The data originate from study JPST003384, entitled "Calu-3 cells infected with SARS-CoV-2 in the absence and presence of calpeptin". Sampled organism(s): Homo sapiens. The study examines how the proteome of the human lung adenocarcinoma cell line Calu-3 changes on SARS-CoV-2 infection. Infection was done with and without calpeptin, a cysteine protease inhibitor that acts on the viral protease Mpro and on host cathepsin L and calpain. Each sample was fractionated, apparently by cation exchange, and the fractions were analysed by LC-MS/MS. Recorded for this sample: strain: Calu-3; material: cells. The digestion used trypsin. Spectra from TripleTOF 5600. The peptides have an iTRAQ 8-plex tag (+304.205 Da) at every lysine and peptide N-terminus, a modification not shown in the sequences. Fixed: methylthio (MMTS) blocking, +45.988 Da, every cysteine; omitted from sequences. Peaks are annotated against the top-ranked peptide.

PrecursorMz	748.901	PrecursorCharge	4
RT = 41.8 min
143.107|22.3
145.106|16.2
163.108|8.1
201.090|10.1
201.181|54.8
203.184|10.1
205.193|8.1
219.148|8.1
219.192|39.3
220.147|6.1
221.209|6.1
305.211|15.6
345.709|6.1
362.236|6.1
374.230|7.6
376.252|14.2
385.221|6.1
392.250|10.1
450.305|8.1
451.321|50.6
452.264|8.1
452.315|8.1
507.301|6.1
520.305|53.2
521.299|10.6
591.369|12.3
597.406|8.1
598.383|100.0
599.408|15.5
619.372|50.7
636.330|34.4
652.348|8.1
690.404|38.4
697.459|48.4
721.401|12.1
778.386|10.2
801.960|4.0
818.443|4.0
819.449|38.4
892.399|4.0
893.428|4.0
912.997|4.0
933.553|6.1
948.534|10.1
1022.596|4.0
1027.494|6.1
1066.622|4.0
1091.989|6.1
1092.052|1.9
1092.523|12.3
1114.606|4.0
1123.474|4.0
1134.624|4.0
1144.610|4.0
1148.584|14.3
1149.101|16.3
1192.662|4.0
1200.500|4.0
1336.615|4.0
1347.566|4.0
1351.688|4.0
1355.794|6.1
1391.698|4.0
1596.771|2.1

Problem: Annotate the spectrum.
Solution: 451.32 (y1+ +K) | 598.38 (y2+ +F) | 697.46 (y3+ +V) | 392.25 (b1+ +S) | 520.31 (b2+ +Q) | 619.37 (b3+ +V) | 690.40 (b4+ +A) | 819.45 (b5+ +E) | 1027.49 (b13++) | 1092.05 (b14++ +E) | 1148.58 (b15++ +I) | 591.37 (a3+) | 201.09 (int AE) | 778.39 (int DDDK)

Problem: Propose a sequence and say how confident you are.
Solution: SQVAELNDDDKDDEIVFK
Posterior probability: 99%

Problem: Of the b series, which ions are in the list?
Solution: b1, b2, b3, b4, b5, b13, b14 and b15.